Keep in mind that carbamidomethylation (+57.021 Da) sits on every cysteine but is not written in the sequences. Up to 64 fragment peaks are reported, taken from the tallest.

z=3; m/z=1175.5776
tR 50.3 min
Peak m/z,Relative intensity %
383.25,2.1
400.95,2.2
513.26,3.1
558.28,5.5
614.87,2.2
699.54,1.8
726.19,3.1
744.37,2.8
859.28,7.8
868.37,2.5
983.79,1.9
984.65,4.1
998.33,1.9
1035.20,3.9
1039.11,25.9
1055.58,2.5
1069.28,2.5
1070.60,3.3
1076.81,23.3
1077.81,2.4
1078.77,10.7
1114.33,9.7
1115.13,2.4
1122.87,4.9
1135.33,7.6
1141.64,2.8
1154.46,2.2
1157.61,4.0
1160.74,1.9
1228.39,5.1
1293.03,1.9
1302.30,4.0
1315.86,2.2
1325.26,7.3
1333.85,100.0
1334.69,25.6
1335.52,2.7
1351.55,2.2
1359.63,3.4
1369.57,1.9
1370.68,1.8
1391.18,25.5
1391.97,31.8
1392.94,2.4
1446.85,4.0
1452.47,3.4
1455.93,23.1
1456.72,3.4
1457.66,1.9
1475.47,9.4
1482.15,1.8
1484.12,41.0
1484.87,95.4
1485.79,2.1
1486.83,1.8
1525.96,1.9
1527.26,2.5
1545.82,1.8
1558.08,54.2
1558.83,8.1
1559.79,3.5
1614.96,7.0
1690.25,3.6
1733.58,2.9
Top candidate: ALLLFGEDPNADLSGYDFLM(+15.99)VQDTHLTDAAQK
Probability: 0.90
Modified residues: oxidation on M20
Chemical formula: C156H238N38O53S
Calculated mass: 3523.6817 Da
Mass error: +8.3 ppm
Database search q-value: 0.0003
Precursor neutral mass: 3523.711 Da
Ion assignments:
383.25	a4
558.28	b5
744.37	b7
859.28	b8
1035.20	y18++
1039.11	y28+++
1070.60	b10
1076.81	y29+++
1078.77	y19++
1114.33	y30+++
1135.33	y20++
1141.64	b11
1333.85	y24++
1351.55	b13-H2O
1369.57	b13
1370.68	b13 isotope
1391.18	y25++
1455.93	y26++
1475.47	y27-H2O++ or y27-NH3++
1484.12	y27++
1558.08	y28++

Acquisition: Species in the dataset: Acetobacterium wieringae and Anaerotignum neopropionicum DSM 3847. Experimental condition: strain: Acetobacterium wieringae strain JM + Anaerotignum neopropionicum DSM 3847; material: cell pellet; treatment: carbon monoxide with 20 mM acetate; medium: basal medium with 1 mM formate, 0.1 g/L yeast extract, 20 mM acetate, CO/N2/CO2 (50:30:20) headspace; time: day 4; extract: SDS lysate, in-gel trypsin digest; fraction: gel slice 1. Proteins were proteolysed with trypsin. Recorded with CID fragmentation (instrument: LTQ Orbitrap). Fragment masses are of low resolution, good to about 0.5 m/z.